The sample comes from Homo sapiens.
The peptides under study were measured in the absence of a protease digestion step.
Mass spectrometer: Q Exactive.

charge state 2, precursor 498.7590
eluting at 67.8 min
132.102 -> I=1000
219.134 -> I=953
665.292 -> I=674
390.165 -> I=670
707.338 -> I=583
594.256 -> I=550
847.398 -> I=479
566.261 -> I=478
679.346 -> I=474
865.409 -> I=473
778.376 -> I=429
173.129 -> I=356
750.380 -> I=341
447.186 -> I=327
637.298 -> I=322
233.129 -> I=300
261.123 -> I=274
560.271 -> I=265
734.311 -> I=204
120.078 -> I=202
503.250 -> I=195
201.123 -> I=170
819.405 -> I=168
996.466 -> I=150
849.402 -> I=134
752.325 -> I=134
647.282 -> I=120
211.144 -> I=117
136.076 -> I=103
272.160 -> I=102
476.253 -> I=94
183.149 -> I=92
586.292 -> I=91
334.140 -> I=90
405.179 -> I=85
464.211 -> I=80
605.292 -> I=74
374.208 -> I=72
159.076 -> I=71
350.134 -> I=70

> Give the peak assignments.
y1 (132.102); immonium Y (136.076); internal AS (159.076); a2 (183.149); y2-H2O (201.123); b2 (211.144); y2 (219.134); internal PY-CO (233.129); internal PY (261.123); y3-H2O (272.160); internal EGF (334.140); internal YEG (350.134); b3 (374.208); internal PYE (390.165); internal EGFA (405.179); internal PYEG (447.186); y5-H2O (476.253); b4 (503.250); b5 (560.271); internal PYEGF (594.256); y6-H2O (605.292); internal PYEGFA (665.292); a6 (679.346); b6 (707.338); a7 (750.380); b7 (778.376); b8-H2O (847.398); b8 (865.409)

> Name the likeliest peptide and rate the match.
IPYEGFASL [0.98]

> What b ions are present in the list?
b2, b3, b4, b5, b6, b7 and b8.

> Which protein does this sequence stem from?
E3 ubiquitin-protein ligase HECW2 (HECW2, Q9P2P5), residues 1506 to 1514.

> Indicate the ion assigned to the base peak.
The identity of the m/z 132.102 peak is y1: the last residue (L), charge 1+.

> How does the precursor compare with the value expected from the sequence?
That is an error of +7.1 ppm, since the calculated m/z is 498.7555.